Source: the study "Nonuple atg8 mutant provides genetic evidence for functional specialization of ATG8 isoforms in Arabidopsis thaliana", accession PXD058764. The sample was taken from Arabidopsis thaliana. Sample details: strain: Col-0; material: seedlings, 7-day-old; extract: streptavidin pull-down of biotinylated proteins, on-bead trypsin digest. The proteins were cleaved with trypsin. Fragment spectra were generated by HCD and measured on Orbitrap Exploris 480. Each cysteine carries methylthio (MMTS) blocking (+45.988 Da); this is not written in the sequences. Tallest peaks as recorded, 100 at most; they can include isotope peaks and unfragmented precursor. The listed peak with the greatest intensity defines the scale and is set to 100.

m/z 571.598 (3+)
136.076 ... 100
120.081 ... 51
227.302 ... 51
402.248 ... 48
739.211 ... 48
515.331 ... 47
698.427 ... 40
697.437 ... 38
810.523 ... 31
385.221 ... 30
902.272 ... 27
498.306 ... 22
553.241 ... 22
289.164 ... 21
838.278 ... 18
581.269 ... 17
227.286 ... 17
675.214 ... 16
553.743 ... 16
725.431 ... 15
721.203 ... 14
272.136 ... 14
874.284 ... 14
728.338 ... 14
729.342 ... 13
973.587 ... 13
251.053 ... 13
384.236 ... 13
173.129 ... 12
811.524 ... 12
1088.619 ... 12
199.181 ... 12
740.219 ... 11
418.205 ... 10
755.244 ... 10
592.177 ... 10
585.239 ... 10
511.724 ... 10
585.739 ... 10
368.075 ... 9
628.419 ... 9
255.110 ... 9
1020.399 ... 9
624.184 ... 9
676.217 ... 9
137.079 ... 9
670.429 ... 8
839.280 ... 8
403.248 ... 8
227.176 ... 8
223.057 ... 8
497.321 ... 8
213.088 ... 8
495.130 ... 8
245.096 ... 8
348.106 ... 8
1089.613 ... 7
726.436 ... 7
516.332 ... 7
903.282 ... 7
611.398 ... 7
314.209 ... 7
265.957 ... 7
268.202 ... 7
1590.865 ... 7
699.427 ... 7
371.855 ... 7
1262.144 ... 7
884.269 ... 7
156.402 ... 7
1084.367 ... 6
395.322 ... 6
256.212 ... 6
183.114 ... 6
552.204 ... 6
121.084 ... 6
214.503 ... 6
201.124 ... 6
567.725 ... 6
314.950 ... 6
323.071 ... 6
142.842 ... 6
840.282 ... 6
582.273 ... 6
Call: unknown
Precursor neutral mass: 1711.772 Da